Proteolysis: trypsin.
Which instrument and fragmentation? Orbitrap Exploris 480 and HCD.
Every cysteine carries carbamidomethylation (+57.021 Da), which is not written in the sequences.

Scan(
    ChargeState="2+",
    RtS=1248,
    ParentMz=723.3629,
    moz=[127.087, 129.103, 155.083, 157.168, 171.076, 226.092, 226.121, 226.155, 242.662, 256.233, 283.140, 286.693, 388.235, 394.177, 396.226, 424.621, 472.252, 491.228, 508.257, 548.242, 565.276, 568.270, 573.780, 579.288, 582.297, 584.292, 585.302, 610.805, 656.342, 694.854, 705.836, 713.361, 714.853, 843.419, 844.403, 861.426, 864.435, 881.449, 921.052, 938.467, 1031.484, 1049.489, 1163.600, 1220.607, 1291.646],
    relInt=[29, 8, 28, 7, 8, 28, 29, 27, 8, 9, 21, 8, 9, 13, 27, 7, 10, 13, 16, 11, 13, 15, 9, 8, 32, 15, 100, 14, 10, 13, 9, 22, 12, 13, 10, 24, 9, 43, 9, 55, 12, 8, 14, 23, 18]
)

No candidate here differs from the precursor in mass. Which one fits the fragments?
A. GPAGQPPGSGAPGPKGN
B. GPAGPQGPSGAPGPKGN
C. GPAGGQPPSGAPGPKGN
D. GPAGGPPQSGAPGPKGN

B
A count of matched b and y ions gives 13 for A, 15 for B, 13 for C and 11 for D.

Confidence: 99%
Fragment matches: [(472.252, "y5"), (881.449, "y10"), (938.467, "y11"), (1163.600, "y13"), (582.297, "y13 2+"), (1220.607, "y14"), (610.805, "y14 2+"), (1291.646, "y15"), (694.854, "y16 2+"), (155.083, "b2"), (226.121, "b3"), (283.140, "b4"), (508.257, "b6"), (565.276, "b7"), (1031.484, "b13"), (864.435, "y10-NH3"), (1049.489, "y12-NH3"), (573.780, "y13-NH3 2+"), (491.228, "b6-NH3"), (548.242, "b7-NH3"), (127.087, "a2"), (714.853, "parent-NH3 2+"), (226.155, "int(PK)")]